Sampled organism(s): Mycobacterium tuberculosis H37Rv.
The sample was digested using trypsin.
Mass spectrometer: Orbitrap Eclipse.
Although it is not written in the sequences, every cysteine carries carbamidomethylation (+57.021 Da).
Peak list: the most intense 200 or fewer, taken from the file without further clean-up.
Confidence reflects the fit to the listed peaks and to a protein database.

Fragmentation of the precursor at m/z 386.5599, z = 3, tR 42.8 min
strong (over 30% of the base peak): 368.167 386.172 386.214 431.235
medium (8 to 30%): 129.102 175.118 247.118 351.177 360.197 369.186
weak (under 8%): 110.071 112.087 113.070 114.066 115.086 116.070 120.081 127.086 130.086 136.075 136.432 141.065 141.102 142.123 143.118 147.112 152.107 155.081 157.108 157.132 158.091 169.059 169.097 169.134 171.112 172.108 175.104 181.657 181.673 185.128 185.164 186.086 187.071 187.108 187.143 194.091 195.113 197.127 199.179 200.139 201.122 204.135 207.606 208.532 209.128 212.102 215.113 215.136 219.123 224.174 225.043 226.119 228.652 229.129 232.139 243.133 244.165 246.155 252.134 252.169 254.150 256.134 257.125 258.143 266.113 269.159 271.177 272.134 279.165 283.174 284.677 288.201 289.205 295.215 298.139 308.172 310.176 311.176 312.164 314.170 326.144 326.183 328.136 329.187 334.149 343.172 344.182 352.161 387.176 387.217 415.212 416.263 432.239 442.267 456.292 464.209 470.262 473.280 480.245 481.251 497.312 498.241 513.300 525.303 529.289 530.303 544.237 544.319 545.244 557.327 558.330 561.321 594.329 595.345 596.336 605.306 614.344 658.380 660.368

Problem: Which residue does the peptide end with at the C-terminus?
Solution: R = arginine.

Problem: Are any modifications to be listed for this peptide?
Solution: None to report.

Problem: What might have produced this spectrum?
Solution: AKIEATIANAR
P(correct): 0.99
Next best: none

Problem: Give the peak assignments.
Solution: 175.118 y1; 246.155 y2; 360.197 y3; 431.235 y4; 544.319 y5; 200.139 b2; 442.267 b4; 513.300 b5; 614.344 b6; 157.108 y1-H2O; 158.091 y1-NH3; 229.129 y2-NH3; 343.172 y3-NH3; 207.606 y4-NH3²⁺; 295.215 b3-H2O; 596.336 b6-H2O; 257.125 internal-ANA; 314.170 internal-IEA; 112.087 R-NH3 immonium; 432.239 y4 iso1